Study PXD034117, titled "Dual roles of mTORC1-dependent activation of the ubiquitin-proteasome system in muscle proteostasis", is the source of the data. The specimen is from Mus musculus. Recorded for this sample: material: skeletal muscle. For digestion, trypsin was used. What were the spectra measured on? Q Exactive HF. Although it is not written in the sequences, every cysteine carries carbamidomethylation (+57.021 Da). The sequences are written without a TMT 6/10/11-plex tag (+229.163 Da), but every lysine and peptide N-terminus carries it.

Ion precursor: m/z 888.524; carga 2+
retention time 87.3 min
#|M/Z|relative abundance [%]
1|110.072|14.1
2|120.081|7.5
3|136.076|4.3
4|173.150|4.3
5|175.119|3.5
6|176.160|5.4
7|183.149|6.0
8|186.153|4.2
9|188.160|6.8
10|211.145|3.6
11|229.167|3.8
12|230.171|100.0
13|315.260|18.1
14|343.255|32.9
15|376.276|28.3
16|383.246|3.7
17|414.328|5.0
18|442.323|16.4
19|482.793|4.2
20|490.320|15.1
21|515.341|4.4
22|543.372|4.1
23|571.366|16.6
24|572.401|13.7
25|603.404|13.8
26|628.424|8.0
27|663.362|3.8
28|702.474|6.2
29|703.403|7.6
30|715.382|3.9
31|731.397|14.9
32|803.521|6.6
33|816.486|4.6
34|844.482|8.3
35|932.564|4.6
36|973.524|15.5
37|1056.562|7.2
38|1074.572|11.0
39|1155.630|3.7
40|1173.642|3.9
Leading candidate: LVECLETVLNK
Assignment confidence: 0.99
PTMs: only the fixed ones
Chemical formula: C73[13C]8H140N16[15N]2O23S
Theoretical neutral mass: 1775.0269 Da
Matched intensity: 77%
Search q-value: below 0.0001
Source protein: AP-2 complex subunit alpha-1 (Ap2a1, P17426)
Location: 280-290
Protein's organism: Mus musculus
Fragment assignments: 376.276 = y1 +K; 490.320 = y2 +N; 603.404 = y3 +L; 702.474 = y4 +V; 803.521 = y5 +T; 932.564 = y6 +E; 343.255 = b1 +L; 442.323 = b2 +V; 571.366 = b3 +E; 731.397 = b4 +C; 844.482 = b5 +L; 973.524 = b6 +E; 1074.572 = b7 +T; 1173.642 = b8 +V; 1056.562 = b7-H2O; 1155.630 = b8-H2O; 315.260 = a1; 414.328 = a2; 543.372 = a3; 703.403 = a4; 816.486 = a5; 230.171 = intact tag